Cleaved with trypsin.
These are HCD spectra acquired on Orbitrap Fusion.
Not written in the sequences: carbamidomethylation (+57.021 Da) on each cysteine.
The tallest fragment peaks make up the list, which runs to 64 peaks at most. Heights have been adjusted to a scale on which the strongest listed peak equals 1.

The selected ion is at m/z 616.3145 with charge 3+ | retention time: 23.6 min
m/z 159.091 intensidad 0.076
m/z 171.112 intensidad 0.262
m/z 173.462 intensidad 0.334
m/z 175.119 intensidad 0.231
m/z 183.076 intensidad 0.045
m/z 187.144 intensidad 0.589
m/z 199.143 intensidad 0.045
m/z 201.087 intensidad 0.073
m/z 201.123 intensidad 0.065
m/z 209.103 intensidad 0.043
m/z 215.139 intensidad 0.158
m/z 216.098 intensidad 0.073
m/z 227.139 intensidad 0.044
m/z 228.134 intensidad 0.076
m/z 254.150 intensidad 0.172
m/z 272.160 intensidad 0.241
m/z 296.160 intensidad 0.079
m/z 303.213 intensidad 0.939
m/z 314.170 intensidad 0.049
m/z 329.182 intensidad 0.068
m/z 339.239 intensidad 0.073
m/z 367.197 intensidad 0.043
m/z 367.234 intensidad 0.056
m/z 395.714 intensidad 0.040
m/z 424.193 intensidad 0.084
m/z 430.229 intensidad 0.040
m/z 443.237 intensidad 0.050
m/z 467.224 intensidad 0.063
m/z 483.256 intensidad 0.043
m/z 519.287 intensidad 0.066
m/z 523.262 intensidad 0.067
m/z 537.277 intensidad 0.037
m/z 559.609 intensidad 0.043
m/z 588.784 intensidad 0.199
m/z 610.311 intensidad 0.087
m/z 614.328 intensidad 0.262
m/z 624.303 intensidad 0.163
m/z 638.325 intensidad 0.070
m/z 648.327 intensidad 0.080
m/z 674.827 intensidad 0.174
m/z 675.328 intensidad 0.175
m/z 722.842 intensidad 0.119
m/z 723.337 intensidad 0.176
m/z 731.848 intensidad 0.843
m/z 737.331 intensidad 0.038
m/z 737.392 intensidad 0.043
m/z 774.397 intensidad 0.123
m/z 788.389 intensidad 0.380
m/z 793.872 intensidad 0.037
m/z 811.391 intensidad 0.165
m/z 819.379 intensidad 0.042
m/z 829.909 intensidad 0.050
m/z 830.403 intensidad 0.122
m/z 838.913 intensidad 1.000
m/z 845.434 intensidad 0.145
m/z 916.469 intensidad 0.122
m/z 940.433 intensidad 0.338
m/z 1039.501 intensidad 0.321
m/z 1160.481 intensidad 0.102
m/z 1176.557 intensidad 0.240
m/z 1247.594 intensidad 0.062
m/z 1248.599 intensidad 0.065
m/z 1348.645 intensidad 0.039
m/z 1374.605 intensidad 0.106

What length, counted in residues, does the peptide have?
16 residues.

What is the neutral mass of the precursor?
From (m/z − 1.00728) × 3 we get 1845.922 Da.

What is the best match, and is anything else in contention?
GITINTAHVEYETKN[Deamidated]R [probable]

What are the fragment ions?
175.119 is y1, 519.287 is y4, 648.327 is y5, 811.391 is y6, 940.433 is y7, 1039.501 is y8, 1176.557 is y9, 588.784 is y9++, 1247.594 is y10, 624.303 is y10++, 1348.645 is y11, 674.827 is y11++, 731.848 is y12++, 788.389 is y13++, 838.913 is y14++, 559.609 is y14+++, 171.112 is b2, 272.160 is b3, 722.842 is y12-H2O++, 723.337 is y12-NH3++, 829.909 is y14-H2O++, 830.403 is y14-NH3++, 254.150 is b3-H2O, 367.234 is b4-H2O, 395.714 is b8-H2O++, 610.311 is parent-H2O+++, 187.144 is internal IT-CO, 209.103 is internal AH, 215.139 is internal IT, 216.098 is internal NT, 228.134 is internal IN, 329.182 is internal TIN, 424.193 is internal NTAH, 430.229 is internal TINT, 675.328 is y11++ M+1, 1248.599 is y10 M+1